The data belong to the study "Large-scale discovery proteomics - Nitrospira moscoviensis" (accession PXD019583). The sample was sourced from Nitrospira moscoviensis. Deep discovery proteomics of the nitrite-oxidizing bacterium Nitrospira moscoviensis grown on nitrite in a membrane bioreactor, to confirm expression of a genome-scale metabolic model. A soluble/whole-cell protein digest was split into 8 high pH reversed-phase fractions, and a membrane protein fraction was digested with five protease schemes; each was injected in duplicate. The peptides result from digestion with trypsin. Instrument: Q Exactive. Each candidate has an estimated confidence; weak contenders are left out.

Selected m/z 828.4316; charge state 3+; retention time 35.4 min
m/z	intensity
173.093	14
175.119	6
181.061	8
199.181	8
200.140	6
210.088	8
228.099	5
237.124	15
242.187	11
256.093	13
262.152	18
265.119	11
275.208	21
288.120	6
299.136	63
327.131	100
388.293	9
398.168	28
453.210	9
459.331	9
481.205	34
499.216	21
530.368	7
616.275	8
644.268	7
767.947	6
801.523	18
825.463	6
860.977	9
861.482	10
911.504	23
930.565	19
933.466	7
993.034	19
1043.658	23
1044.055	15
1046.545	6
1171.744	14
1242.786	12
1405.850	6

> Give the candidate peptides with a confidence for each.
(-17.03)-QSGAATYTADEYAKLEGTLAALKK (almost certain)

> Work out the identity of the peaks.
int(AT) = 173.093, b2-H2O = 181.061, int(AK) = 200.140, a3 = 228.099, int(TY-CO) = 237.124, int(KL) = 242.187, b3 = 256.093, int(TY) = 265.119, y2 = 275.208, int(TAD) = 288.120, a4 = 299.136, b4 = 327.131, y3 = 388.293, b5 = 398.168, y4 = 459.331, b6-H2O = 481.205, b6 = 499.216, y5 = 530.368, b7-H2O = 644.268, y14^2 = 767.947, y8 = 801.523, y15^2 = 825.463, y16^2 = 860.977, y16^2 isotope = 861.482, y17^2 = 911.504, y9 = 930.565, y18^2 = 993.034, y10 = 1043.658, y11 = 1171.744, y12 = 1242.786, y13 = 1405.850